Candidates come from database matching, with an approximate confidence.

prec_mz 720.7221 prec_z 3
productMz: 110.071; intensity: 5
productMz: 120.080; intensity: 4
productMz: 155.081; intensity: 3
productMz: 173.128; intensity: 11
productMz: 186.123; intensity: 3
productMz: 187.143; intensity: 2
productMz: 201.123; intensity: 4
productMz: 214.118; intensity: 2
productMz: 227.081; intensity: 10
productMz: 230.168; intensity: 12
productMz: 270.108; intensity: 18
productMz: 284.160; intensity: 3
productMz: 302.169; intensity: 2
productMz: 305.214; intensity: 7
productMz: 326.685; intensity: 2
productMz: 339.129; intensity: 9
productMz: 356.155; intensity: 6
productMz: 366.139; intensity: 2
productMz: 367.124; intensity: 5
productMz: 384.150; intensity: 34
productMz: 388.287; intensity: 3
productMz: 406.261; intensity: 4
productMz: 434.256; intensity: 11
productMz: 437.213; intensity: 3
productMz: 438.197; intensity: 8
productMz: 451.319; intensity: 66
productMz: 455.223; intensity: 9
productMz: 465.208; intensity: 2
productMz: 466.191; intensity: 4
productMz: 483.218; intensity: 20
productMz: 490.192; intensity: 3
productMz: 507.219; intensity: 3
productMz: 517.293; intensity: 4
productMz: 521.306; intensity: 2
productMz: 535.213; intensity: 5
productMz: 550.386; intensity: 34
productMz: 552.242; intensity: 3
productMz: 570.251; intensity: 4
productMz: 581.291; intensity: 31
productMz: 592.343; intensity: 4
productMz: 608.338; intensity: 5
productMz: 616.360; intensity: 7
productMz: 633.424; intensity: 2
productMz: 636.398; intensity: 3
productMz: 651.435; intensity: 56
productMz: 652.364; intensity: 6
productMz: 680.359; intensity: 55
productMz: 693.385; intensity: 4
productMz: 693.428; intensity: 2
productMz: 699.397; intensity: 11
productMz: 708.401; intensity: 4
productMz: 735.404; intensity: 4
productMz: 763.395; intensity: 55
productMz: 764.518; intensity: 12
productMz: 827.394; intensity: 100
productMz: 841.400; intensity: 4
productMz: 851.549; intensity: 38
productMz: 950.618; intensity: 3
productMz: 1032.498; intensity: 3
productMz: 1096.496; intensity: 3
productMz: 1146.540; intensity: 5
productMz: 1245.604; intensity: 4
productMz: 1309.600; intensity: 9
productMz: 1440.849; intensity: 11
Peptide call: [+304.2071]-EM[+15.9949]VM[+15.9949]PGDNVSITVK[+304.2071], very strong, 99%
PTMs: a TMTpro tag on the N-terminus, oxidation on M2, oxidation on M4 and a TMTpro tag on K14 | Calculated monoisotopic mass: 2159.1463 Da | Mass error: -0.9 ppm | Intensity explained: 80% | Cleavages seen: 11 of 13 | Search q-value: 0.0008 | Order taken from the database: P5-D7
Assignments:
productMz: 110.071; intensity: 5; assignment: unassigned
productMz: 120.080; intensity: 4; assignment: unassigned
productMz: 155.081; intensity: 3; assignment: int. PG
productMz: 173.128; intensity: 11; assignment: int. SI-CO
productMz: 186.123; intensity: 3; assignment: int. NV-CO
productMz: 187.143; intensity: 2; assignment: unassigned
productMz: 201.123; intensity: 4; assignment: int. SI
productMz: 214.118; intensity: 2; assignment: int. NV
productMz: 227.081; intensity: 10; assignment: unassigned
productMz: 230.168; intensity: 12; assignment: unassigned
productMz: 270.108; intensity: 18; assignment: int. PGD
productMz: 284.160; intensity: 3; assignment: int. SIT-H2O
productMz: 302.169; intensity: 2; assignment: int. SIT
productMz: 305.214; intensity: 7; assignment: whole tag
productMz: 326.685; intensity: 2; assignment: unassigned
productMz: 339.129; intensity: 9; assignment: unassigned
productMz: 356.155; intensity: 6; assignment: unassigned
productMz: 366.139; intensity: 2; assignment: unassigned
productMz: 367.124; intensity: 5; assignment: unassigned
productMz: 384.150; intensity: 34; assignment: int. PGDN
productMz: 388.287; intensity: 3; assignment: unassigned
productMz: 406.261; intensity: 4; assignment: a1+
productMz: 434.256; intensity: 11; assignment: b1+
productMz: 437.213; intensity: 3; assignment: unassigned
productMz: 438.197; intensity: 8; assignment: unassigned
productMz: 451.319; intensity: 66; assignment: y1+
productMz: 455.223; intensity: 9; assignment: unassigned
productMz: 465.208; intensity: 2; assignment: unassigned
productMz: 466.191; intensity: 4; assignment: unassigned
productMz: 483.218; intensity: 20; assignment: int. PGDNV
productMz: 490.192; intensity: 3; assignment: unassigned
productMz: 507.219; intensity: 3; assignment: unassigned
productMz: 517.293; intensity: 4; assignment: b2-CH4SO+
productMz: 521.306; intensity: 2; assignment: unassigned
productMz: 535.213; intensity: 5; assignment: unassigned
productMz: 550.386; intensity: 34; assignment: y2+
productMz: 552.242; intensity: 3; assignment: unassigned
productMz: 570.251; intensity: 4; assignment: int. PGDNVS
productMz: 581.291; intensity: 31; assignment: b2+
productMz: 592.343; intensity: 4; assignment: unassigned
productMz: 608.338; intensity: 5; assignment: unassigned
productMz: 616.360; intensity: 7; assignment: b3-CH4SO+
productMz: 633.424; intensity: 2; assignment: y3-H2O+
productMz: 636.398; intensity: 3; assignment: unassigned
productMz: 651.435; intensity: 56; assignment: y3+
productMz: 652.364; intensity: 6; assignment: a3+
productMz: 680.359; intensity: 55; assignment: b3+
productMz: 693.385; intensity: 4; assignment: unassigned
productMz: 693.428; intensity: 2; assignment: unassigned
productMz: 699.397; intensity: 11; assignment: unassigned
productMz: 708.401; intensity: 4; assignment: unassigned
productMz: 735.404; intensity: 4; assignment: unassigned
productMz: 763.395; intensity: 55; assignment: b4-CH4SO+
productMz: 764.518; intensity: 12; assignment: y4+
productMz: 827.394; intensity: 100; assignment: b4+
productMz: 841.400; intensity: 4; assignment: unassigned
productMz: 851.549; intensity: 38; assignment: y5+
productMz: 950.618; intensity: 3; assignment: y6+
productMz: 1032.498; intensity: 3; assignment: b7-CH4SO+
productMz: 1096.496; intensity: 3; assignment: b7+
productMz: 1146.540; intensity: 5; assignment: b8-CH4SO+
productMz: 1245.604; intensity: 4; assignment: b9-CH4SO+
productMz: 1309.600; intensity: 9; assignment: b9+
productMz: 1440.849; intensity: 11; assignment: unassigned

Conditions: Protease used: trypsin. Instrument of acquisition: Orbitrap Exploris 480. Fragment m/z values are singly charged equivalents where a charge could be assigned, and as recorded otherwise.